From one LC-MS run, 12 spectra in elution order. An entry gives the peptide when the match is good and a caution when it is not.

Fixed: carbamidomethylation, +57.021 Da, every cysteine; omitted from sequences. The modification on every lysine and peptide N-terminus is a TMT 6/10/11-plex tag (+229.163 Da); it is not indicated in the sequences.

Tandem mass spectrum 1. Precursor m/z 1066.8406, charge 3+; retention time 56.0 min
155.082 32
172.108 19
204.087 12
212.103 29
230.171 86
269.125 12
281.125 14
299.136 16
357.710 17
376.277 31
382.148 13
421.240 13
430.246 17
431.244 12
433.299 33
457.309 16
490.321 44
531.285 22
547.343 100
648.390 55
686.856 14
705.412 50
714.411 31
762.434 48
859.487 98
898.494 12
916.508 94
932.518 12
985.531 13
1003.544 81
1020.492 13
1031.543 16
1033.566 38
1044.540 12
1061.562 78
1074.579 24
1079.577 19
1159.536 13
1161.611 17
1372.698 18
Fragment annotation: y1 +K = 376.28, y2 +G = 433.30, y3 +G = 490.32, y4 +G = 547.34, y5 +T = 648.39, y6 +G = 705.41, y7 +G = 762.43, y8 +P = 859.49, y8(2+) = 430.25, y9 +G = 916.51, y10 +S = 1003.54, y11 +A = 1074.58, y12 +S = 1161.61, y15 +PGG = 1372.70, y15(2+) = 686.86, y26(2+) = 1020.49, b2 +AR = 457.31, b8 = 1159.54, y8-H2O(2+) = 421.24, y9-H2O = 898.49, y10-H2O = 985.53, b5-H3PO4 = 714.41, b5-H3PO4(2+) = 357.71, b6-H3PO4(2+) = 431.24, b7-H3PO4 = 932.52, b8-H3PO4 = 1061.56, b8-H3PO4(2+) = 531.29, internal PG = 155.08, internal PGG = 212.10, internal PGGG = 269.13, internal PGGS = 299.14, intact tag = 230.17
Match: ARTSS[Phospho]FAEPGGGGGGGGGGPGGSASGPGGTGGGK [0.45]; alternatively ARTS[Phospho]SFAEPGGGGGGGGGGPGGSASGPGGTGGGK [0.40]; alternatively ART[Phospho]SSFAEPGGGGGGGGGGPGGSASGPGGTGGGK [0.10]
From protein: Glycogen synthase kinase-3 alpha (Gsk3a, Q2NL51)
Species: Mus musculus

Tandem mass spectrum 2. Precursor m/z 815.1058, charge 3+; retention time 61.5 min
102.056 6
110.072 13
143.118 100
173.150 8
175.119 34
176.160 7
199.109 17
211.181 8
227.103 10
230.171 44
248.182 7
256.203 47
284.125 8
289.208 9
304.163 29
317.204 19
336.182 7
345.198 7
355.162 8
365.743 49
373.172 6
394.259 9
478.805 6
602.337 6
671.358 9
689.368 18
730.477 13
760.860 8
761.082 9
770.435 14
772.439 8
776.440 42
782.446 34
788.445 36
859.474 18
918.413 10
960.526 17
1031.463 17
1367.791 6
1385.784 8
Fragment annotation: y1 +R = 175.12, y4 +PTK = 730.48, y4(2+) = 365.74, b1 +S = 317.20, b4 +PTS = 602.34, b5 +S = 689.37, b6 +V = 788.45, b7 +A = 859.47, b8 +T = 960.53, b5-H2O = 671.36, b6-H2O = 770.44, a1 = 289.21, p-H3PO4(3+) = 782.45, internal PTSS = 373.17, intact tag = 230.17
Match: SPTSSVATPSSTIST[Phospho]PTKR [0.55]; alternatively SPTSSVATPSSTIS[Phospho]TPTKR [0.15]; alternatively SPTSSVATPSS[Phospho]TISTPTKR [0.05]; alternatively SPTSSVATPSST[Phospho]ISTPTKR [0.05]; alternatively other [0.20]
From protein: Connector enhancer of kinase suppressor of ras 2 (Cnksr2, Q80YA9)
Species: Mus musculus

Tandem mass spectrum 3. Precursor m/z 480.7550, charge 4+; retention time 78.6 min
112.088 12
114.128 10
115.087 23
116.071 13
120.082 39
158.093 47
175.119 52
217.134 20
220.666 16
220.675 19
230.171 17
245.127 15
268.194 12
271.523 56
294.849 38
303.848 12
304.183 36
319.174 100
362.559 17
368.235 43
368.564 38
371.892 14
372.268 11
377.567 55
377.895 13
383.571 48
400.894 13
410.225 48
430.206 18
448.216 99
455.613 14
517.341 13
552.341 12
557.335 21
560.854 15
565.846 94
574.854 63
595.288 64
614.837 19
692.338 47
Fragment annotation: y1 +R = 175.12, y3 +GS = 319.17, y4 +E = 448.22, y5 +F = 595.29, y6 +P = 692.34, b2(2+) +KR = 372.27, b3(3+) +S[Phospho] = 304.18, b6(2+) +FGN = 614.84, b6(3+) = 410.23, y1-NH3 = 158.09, y2-NH3 = 245.13, y4-H2O = 430.21, b6-H3PO4(2+) = 565.85, imm(R-NH3) = 112.09, imm(F) = 120.08, intact tag = 230.17
Match: KRS[Phospho]FGNPFEGSR [0.99]
Modified residues: phosphorylation on S3
Elemental formula: C76[13C]8H133N22[15N]2O25P
Monoisotopic mass: 1918.9820 Da
From protein: Calcium/calmodulin-dependent protein kinase kinase 2 (Camkk2, Q8C078)
Species: Mus musculus

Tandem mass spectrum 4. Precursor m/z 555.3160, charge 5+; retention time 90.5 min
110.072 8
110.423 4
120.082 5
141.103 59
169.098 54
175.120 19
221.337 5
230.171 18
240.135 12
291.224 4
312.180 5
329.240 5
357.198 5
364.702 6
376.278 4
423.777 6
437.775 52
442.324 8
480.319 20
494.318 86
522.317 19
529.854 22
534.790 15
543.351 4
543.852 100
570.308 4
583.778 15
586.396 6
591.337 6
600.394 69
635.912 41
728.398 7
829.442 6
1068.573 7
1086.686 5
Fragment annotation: y1 +R = 175.12, y2 +H = 312.18, y4 +PL = 522.32, y10(2+) = 583.78, b4(2+) = 437.78, b5(2+) +L = 494.32, b6 +V = 1086.69, b6(2+) = 543.85, b7(2+) +L = 600.39, b8(2+) +A = 635.91, y5-H3PO4 = 591.34, y6-H3PO4 = 728.40, y6-H3PO4(2+) = 364.70, y7-H3PO4 = 829.44, y10-H3PO4 = 1068.57, y10-H3PO4(2+) = 534.79, y11-H3PO4(2+) = 570.31, internal AP-CO = 141.10, internal AP = 169.10, internal APA = 240.14, imm(H) = 110.07, intact tag = 230.17
Match: AKSELVLAPAPAPAATHS[Phospho]PLHR [0.99]
Modified residues: phosphorylation on S18
Elemental formula: C116[13C]8H205N32[15N]2O35P
Monoisotopic mass: 2771.5253 Da
From protein: Sphingosine kinase 2 (Sphk2, Q9JIA7)
Species: Mus musculus

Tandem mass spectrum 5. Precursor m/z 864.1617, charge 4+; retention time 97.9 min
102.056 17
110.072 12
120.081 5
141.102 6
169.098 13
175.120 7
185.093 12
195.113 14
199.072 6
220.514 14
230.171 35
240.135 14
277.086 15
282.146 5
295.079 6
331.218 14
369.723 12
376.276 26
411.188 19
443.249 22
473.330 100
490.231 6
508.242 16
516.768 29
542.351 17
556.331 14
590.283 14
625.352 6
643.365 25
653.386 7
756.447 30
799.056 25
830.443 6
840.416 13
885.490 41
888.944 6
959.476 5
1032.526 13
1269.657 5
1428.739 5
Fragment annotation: y1 +K = 376.28, y2 +P = 473.33, b1 +T = 331.22, b3 +PQ = 556.33, b4 +S = 643.37, b5 +L = 756.45, b6 +E = 885.49, b7 +M[Oxidation] = 1032.53, y3-H3PO4 = 542.35, y5-H3PO4 = 830.44, y6-H3PO4 = 959.48, y10-H3PO4 = 1269.66, y14-H3PO4(2+) = 840.42, y15-H3PO4(2+) = 888.94, b4-H2O = 625.35, internal PA-CO = 141.10, internal PA = 169.10, internal SP = 185.09, internal PP = 195.11, internal PAA = 240.14, internal EM[Oxidation] = 277.09, internal SPP = 282.15, internal M[Oxidation]M[Oxidation] = 295.08, internal ESPP = 411.19, internal PPPSE = 508.24, imm(E) = 102.06, intact tag = 230.17
Match: TPQSLEM[Oxidation]M[Oxidation]AIESPPPSEPAAAECQS[Phospho]PK [0.99]
Modified residues: oxidation on M7, oxidation on M8 and phosphorylation on S25
Elemental formula: C137[13C]8H236N33[15N]2O53PS3
Monoisotopic mass: 3452.5957 Da
From protein: Caskin-1 (Caskin1, Q6P9K8)
Species: Mus musculus

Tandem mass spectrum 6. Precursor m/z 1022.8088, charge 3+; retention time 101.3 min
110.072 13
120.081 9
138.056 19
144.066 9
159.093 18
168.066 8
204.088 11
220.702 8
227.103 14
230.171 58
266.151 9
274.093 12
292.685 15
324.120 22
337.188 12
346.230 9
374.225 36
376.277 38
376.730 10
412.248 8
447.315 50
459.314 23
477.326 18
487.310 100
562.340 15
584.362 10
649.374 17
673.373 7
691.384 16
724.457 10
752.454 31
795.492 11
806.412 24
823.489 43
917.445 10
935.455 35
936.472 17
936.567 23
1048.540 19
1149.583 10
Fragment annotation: y1 +K = 376.28, y2 +A = 447.32, y3 +D = 562.34, y4 +E = 691.38, y5 +D = 806.41, y6 +E = 935.46, y7 +I = 1048.54, y8 +T = 1149.58, b2 +GS = 374.23, b3 +L = 487.31, b4 +P = 584.36, b6 +PA = 752.45, b7 +A = 823.49, b8 +L = 936.57, y4-H2O = 673.37, y4-H2O(2+) = 337.19, y6-H2O = 917.45, a2 = 346.23, a3 = 459.31, a6 = 724.46, a7 = 795.49, internal PPA = 266.15, intact tag = 230.17
Match: GSLPPAALES[Phospho]S[Phospho]DSTNTTIEDEDAK [0.20]; alternatively GSLPPAALES[Phospho]SDS[Phospho]TNTTIEDEDAK [0.20]; alternatively GSLPPAALES[Phospho]SDST[Phospho]NTTIEDEDAK [0.15]; alternatively GSLPPAALESS[Phospho]DS[Phospho]TNTTIEDEDAK [0.10]; alternatively other [0.35]

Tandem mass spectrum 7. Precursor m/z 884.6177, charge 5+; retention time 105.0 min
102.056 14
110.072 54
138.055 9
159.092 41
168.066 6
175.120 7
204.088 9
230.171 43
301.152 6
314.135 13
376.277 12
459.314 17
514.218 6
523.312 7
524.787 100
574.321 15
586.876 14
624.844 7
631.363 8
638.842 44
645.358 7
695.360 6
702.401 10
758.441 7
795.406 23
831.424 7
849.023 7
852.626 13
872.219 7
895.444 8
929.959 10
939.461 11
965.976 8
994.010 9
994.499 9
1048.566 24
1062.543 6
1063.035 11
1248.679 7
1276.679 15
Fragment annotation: y1 +K = 376.28, y2 +M[Oxidation] = 523.31, y4 +GD = 695.36, b7 = 1048.57, b7(2+) = 524.79, b8(2+) +V = 574.32, b9 +E = 1276.68, b9(2+) = 638.84, b12(2+) +PTD = 795.41, b14(2+) +AE = 895.44, y2-CH4SO = 459.31, y4-CH4SO = 631.36, y5-CH4SO = 702.40, b3-NH3 = 645.36, b4-NH3 = 758.44, b15-H3PO4(2+) = 929.96, a9 = 1248.68, internal PTD = 314.14, internal PTDAE = 514.22, imm(E) = 102.06, imm(H) = 110.07, imm(W) = 159.09, intact tag = 230.17
Match: REFITGDVEPTDAES[Phospho]AWHSENEEEDKLAGDM[Oxidation]K [0.70]; alternatively REFITGDVEPTDAESAWHS[Phospho]ENEEEDKLAGDM[Oxidation]K [0.20]
From protein: Nucleosome assembly protein 1-like 4 (Nap1l4, Q78ZA7)
Species: Mus musculus

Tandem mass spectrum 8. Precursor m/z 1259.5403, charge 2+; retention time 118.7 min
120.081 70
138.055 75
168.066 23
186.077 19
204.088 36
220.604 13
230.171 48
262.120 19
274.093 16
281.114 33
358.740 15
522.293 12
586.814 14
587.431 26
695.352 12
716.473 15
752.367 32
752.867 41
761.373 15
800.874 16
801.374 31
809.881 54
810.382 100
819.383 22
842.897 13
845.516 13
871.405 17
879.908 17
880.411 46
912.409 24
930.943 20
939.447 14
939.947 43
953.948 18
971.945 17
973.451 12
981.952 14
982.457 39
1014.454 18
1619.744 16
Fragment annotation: y2 +FD = 281.11, b1 +K = 587.43, b2 +E = 716.47, b3 +E = 845.52, b9-H3PO4(2+) = 752.37, b10-H3PO4(2+) = 809.88, internal GFG = 262.12, imm(F) = 120.08, intact tag = 230.17, b9-H3PO4(2+) 13C = 752.87, b10-H3PO4(2+) 13C = 810.38
Match: KEES[Phospho]EESEDDM[Oxidation]GFGLFD [0.90]
Modified residues: phosphorylation on S4 and oxidation on M11
Elemental formula: C98[13C]8H159N20[15N]2O44PS
Monoisotopic mass: 2517.0548 Da
From protein: Large ribosomal subunit protein P1 (Rplp1, P47955)
Species: Mus musculus

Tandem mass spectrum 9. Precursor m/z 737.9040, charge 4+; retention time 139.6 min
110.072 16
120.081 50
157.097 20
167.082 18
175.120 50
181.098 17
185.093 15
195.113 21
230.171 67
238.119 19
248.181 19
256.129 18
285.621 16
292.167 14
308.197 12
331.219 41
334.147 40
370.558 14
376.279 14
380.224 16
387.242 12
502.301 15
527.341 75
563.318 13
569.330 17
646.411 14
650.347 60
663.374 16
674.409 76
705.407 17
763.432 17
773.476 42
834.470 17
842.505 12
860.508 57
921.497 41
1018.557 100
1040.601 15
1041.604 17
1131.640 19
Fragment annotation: y1 +R = 175.12, y5 = 563.32, y6 +S = 650.35, y7 +L = 763.43, y8 +A = 834.47, y9 +S = 921.50, y10 +P = 1018.56, y11 +L = 1131.64, y13(2+) +PP = 663.37, b1 +T = 331.22, b3 +PV = 527.34, b4 +F = 674.41, b5 +V = 773.48, b6 +S = 860.51, b6-H2O = 842.51, b8-H3PO4 = 1040.60, a4 = 646.41, internal SP-CO = 157.10, internal SP-H2O = 167.08, internal SP = 185.09, internal PP = 195.11, internal PSA-H2O = 238.12, internal PSA = 256.13, internal PPP = 292.17, internal PPL = 308.20, internal PPPPL = 502.30, imm(F) = 120.08, intact tag = 230.17, b8-H3PO4 13C = 1041.60
Match: TPVFVSPT[Phospho]PPPPPPPLPSALSTSSLR [0.95]
Modified residues: phosphorylation on T8
Elemental formula: C131[13C]4H216N30[15N]O40P
Monoisotopic mass: 2947.5663 Da
From protein: Actin-binding protein WASF1 (Wasf1, Q8R5H6)
Species: Mus musculus

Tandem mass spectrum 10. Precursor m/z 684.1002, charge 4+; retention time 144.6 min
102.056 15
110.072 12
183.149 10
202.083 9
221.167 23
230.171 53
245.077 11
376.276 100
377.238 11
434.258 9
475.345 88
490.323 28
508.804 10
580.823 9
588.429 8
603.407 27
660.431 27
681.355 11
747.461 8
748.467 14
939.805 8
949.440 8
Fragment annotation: y1 +K = 376.28, y2 +V = 475.35, y3 +L = 588.43, b1 +F = 377.24, b2 +I = 490.32, b3 +I = 603.41, b4 +G = 660.43, b5 +S = 747.46, internal NS = 202.08, internal ED = 245.08, imm(E) = 102.06, intact tag = 230.17
Match: FIIGSVS[Phospho]EDNSEDEISNLVK [0.30]; alternatively FIIGSVSEDNSEDEIS[Phospho]NLVK [0.30]; alternatively FIIGSVSEDNS[Phospho]EDEISNLVK [0.25]; alternatively other [0.15]
From protein: Acetyl-CoA carboxylase 1 (Acaca, Q5SWU9)
Species: Mus musculus

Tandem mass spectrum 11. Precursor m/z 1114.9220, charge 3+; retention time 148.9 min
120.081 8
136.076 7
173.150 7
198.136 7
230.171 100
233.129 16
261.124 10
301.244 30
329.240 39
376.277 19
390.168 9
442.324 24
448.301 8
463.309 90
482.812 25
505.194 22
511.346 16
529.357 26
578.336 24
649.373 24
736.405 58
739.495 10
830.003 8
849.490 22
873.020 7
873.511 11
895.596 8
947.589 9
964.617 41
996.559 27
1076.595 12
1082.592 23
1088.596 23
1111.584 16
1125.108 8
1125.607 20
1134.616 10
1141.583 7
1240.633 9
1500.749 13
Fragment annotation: y1 +K = 376.28, y2 +S = 463.31, y3 +D = 578.34, y4 +A = 649.37, y5 +S = 736.41, y6 +L = 849.49, y7 +F = 996.56, y8 +D = 1111.58, y9 +E = 1240.63, y11 +PY = 1500.75, b1 +V = 329.24, b2 +L = 442.32, b3 +S = 529.36, b5 +PL = 739.50, b6 +R = 895.60, b6(2+) = 448.30, b3-H2O = 511.35, b7-H3PO4 = 964.62, b7-H3PO4(2+) = 482.81, b15-H3PO4(2+) = 873.02, b19-H3PO4(2+) = 1125.11, a1 = 301.24, internal PY-CO = 233.13, internal PY = 261.12, internal PYE = 390.17, internal PYED = 505.19, imm(F) = 120.08, imm(Y) = 136.08, intact tag = 230.17, b19-H3PO4(2+) 13C = 1125.61
Match: VLSPLRS[Phospho]PPLLGSESPYEDFLSADSK [0.90]; alternatively VLSPLRSPPLLGSES[Phospho]PYEDFLSADSK [0.05]
Modified residues: phosphorylation on S7
Elemental formula: C142[13C]8H239N32[15N]2O49P
Monoisotopic mass: 3341.7202 Da
From protein: Microtubule-associated protein 1B (Map1b, P14873)
Species: Mus musculus

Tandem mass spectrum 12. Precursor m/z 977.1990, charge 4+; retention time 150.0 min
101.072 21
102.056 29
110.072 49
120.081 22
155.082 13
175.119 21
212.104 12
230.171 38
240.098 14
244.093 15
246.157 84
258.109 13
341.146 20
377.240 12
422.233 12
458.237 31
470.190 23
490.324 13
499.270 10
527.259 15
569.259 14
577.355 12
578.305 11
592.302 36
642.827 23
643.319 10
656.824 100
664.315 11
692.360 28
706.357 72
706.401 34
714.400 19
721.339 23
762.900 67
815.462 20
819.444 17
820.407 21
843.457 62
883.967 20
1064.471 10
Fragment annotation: y1 +R = 175.12, y2 +A = 246.16, y4 +PD = 458.24, b1 +F = 377.24, b2 +L = 490.32, b3 +S = 577.36, b4 +E = 706.40, b5 +H = 843.46, b5(2+) = 422.23, b7(2+) +PG = 499.27, b9(2+) +GE = 592.30, b10(2+) +E = 656.82, b11(2+) +V = 706.36, b12(2+) +L = 762.90, b13(2+) +L = 819.44, b14(2+) +E = 883.97, y5-H3PO4 = 527.26, y6-H3PO4 = 664.32, y7-H3PO4 = 721.34, y8-H3PO4 = 820.41, y10-H3PO4 = 1064.47, a5 = 815.46, internal PG = 155.08, internal PGG = 212.10, internal EQ-H2O = 240.10, internal GGE = 244.09, internal EQ = 258.11, internal PGGE = 341.15, internal PGGEE = 470.19, internal PGGEEV = 569.26, imm(Q) = 101.07, imm(E) = 102.06, imm(H) = 110.07, imm(F) = 120.08, intact tag = 230.17
Match: FLSEHPGGEEVLLEQAGADATESFEDVGHS[Phospho]PDAR [0.99]
Modified residues: phosphorylation on S30
Elemental formula: C162[13C]4H251N43[15N]O63P
Monoisotopic mass: 3904.7632 Da
From protein: Cytochrome b5 type B (Cyb5b, Q9CQX2)
Species: Mus musculus

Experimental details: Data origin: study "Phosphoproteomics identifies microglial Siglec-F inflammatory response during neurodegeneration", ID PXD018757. Material from Mus musculus was analysed. Sample conditions: method: TMT labelled, phosphopeptide enrichment, LC-MS/MS. Proteolytic enzyme: trypsin. The experiment used HCD for fragmentation.